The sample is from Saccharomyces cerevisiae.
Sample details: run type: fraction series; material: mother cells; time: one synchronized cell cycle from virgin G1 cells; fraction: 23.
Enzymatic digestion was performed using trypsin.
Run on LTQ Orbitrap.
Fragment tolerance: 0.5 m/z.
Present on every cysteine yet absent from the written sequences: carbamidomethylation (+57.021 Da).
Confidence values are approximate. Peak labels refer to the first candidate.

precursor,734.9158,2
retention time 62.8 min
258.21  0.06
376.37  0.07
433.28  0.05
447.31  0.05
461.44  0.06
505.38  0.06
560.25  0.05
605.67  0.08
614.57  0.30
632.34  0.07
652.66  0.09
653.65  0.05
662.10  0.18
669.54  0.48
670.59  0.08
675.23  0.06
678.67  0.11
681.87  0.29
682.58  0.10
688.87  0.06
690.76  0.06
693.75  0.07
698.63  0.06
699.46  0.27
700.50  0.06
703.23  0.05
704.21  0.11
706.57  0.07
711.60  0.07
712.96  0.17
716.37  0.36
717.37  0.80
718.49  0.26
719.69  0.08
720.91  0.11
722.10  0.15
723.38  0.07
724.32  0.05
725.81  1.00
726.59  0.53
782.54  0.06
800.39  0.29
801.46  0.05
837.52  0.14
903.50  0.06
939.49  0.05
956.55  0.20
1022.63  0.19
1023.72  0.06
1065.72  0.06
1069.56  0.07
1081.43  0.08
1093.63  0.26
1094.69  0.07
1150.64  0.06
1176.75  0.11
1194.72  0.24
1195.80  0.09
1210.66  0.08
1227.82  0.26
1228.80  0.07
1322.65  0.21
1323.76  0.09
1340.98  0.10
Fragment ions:
mz,ion
258.21,y2-NH3
376.37,y3
447.31,y4
614.57,y12²⁺
632.34,y6
662.10,b13²⁺
669.54,b6
670.59,b6 isotope
678.67,y13²⁺
725.81,prec-H2O²⁺
782.54,y8-H2O
800.39,y8
801.46,y8 isotope
837.52,b8
939.49,y9-NH3
956.55,y9
1022.63,b10
1023.72,b10 isotope
1065.72,a11
1069.56,y10
1093.63,b11
1094.69,b11 isotope
1176.75,b12-H2O
1194.72,b12
1195.80,b12 isotope
1210.66,y12-NH3
1227.82,y12
1228.80,y12 isotope
1322.65,b13
1323.76,b13 isotope
Sequence: IQSAIRPAGQATQK
Estimated confidence: 99%
PTMs: none
Formula: C62H109N21O20
Theoretical neutral mass: 1467.8158 Da
Share of listed intensity explained: 52%
Residues whose order the peaks leave open: S3-A4, P7-A8, G9-Q10